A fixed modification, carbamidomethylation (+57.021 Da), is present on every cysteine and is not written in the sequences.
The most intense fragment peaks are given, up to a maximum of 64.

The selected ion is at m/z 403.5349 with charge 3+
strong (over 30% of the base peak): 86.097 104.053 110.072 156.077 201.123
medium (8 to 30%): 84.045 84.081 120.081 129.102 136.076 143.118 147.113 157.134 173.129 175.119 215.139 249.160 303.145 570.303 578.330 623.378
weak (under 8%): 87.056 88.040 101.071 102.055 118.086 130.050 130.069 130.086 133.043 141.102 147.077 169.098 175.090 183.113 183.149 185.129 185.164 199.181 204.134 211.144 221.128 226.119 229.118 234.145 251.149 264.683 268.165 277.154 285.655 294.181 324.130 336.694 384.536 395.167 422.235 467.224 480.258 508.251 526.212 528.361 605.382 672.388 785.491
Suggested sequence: MAGEHLPAVFH
Confidence in the match: 0.35
Other contenders: another sequence or form [0.65]
Neutral mass: 1207.583 Da
Ions assigned:
84.045 E-H2O immonium
86.097 L/I immonium
102.055 E immonium
104.053 M immonium
110.072 H immonium
120.081 F immonium
141.102 int PA-CO
156.077 y1
169.098 int PA
175.090 a2
183.149 int LP-CO
211.144 int LP
251.149 int HL
268.165 int PAV
285.655 y5 2+
303.145 y2
324.130 int GEH
395.167 int AGEH
526.212 b5
570.303 y5

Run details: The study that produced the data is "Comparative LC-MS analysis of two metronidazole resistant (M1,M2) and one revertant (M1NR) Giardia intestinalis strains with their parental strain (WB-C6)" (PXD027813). Derived from Giardia lamblia ATCC 50803. Sample conditions: material: trophozoite cells; medium: TYI-S-33; strain: WB-C6; genotype: parental, metronidazole sensitive. For digestion, trypsin was used. Instrument: Q Exactive Plus (fragmentation by HCD).